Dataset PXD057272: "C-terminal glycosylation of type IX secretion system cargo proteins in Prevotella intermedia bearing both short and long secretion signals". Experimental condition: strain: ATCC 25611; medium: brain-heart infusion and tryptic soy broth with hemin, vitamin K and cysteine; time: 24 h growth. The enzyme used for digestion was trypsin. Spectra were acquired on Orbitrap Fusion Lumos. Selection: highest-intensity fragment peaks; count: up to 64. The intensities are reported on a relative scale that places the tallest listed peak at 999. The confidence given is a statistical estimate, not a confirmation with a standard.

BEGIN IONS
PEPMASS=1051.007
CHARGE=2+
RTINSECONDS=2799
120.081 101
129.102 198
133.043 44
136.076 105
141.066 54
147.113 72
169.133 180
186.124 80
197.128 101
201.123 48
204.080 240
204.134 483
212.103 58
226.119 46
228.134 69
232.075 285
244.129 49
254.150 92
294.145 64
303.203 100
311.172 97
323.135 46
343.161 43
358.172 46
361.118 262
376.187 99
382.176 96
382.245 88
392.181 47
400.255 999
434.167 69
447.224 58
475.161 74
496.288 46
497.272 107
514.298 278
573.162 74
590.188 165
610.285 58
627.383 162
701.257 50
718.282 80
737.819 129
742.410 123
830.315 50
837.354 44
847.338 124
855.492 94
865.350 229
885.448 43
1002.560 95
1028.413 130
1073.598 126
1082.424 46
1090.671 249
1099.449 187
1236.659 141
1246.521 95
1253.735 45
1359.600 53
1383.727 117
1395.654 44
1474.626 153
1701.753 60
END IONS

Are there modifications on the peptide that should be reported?
Yes. Modification(s): carbamidomethylation on C1.

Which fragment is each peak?
120.081 -> imm. F, 129.102 -> y1-H2O, 133.043 -> a1, 136.076 -> imm. Y, 147.113 -> y1, 169.133 -> internal PV-CO, 186.124 -> y2-H2O, 197.128 -> internal PV, 204.080 -> a2, 204.134 -> y2, 212.103 -> internal NP, 228.134 -> internal IN, 232.075 -> b2, 244.129 -> internal DK, 254.150 -> internal PVG, 303.203 -> y3, 311.172 -> internal NPV, 343.161 -> internal DIN, 358.172 -> internal NDK, 361.118 -> b3, 376.187 -> internal FLD, 382.176 -> internal FYA, 382.245 -> y4-H2O, 400.255 -> y4, 447.224 -> internal AFLD, 475.161 -> b4, 497.272 -> y5-NH3, 514.298 -> y5, 573.162 -> b5-NH3, 590.188 -> b5, 627.383 -> y6, 701.257 -> b6-NH3, 718.282 -> b6, 737.819 -> b12++, 742.410 -> y7, 837.354 -> a7, 847.338 -> b7-H2O, 855.492 -> y8, 865.350 -> b7, 1002.560 -> y9, 1028.413 -> b8, 1073.598 -> y10, 1082.424 -> b9-NH3, 1099.449 -> b9, 1236.659 -> y11, 1246.521 -> b10, 1359.600 -> b11, 1383.727 -> y12, 1474.626 -> b12, 1701.753 -> b14

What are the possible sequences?
C(cam)AENDKFYAFLDINPVGK (99%)

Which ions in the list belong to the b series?
b2, b3, b4, b5, b6, b7, b8, b9, b10, b11, b12 and b14.

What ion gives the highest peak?
What appears at m/z 400.255 is y4, namely the last 4 residues (PVGK), charge 1+.

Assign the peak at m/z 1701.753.
The signal at m/z 1701.753 is annotated b14: the first 14 residues (CAENDKFYAFLDIN), charge 1+.

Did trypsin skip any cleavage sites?
1 altogether: after K6.